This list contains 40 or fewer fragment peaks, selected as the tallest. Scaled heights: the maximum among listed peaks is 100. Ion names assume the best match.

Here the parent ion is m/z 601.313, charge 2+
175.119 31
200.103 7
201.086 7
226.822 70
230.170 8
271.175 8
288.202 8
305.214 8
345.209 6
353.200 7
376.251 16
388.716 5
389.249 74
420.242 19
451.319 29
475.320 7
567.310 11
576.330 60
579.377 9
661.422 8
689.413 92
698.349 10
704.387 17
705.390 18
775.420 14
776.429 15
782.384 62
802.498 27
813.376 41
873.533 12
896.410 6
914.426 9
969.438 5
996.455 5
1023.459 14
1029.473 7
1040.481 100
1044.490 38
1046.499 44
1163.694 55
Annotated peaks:
175.119 → y1 +R
288.202 → y2 +L
389.249 → y3 +T
782.384 → y6 +FMD
420.242 → b1 +[TMTpro]-D
567.310 → b2 +F
698.349 → b3 +M
813.376 → b4 +D
914.426 → b5 +T
271.175 → y2-NH3
896.410 → b5-H2O
305.214 → whole tag
ID: [TMTpro]-DFMDTLR
Chance of being right: 99%
Other candidates: nothing close
Modifications: a TMTpro tag on the N-terminus; Bond coverage: 6 of 6; Measured neutral mass: 1200.611 Da; Order not fixed by the main ion series: none

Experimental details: The digesting enzyme was trypsin. Measurements were performed with Orbitrap Fusion Lumos as the instrument.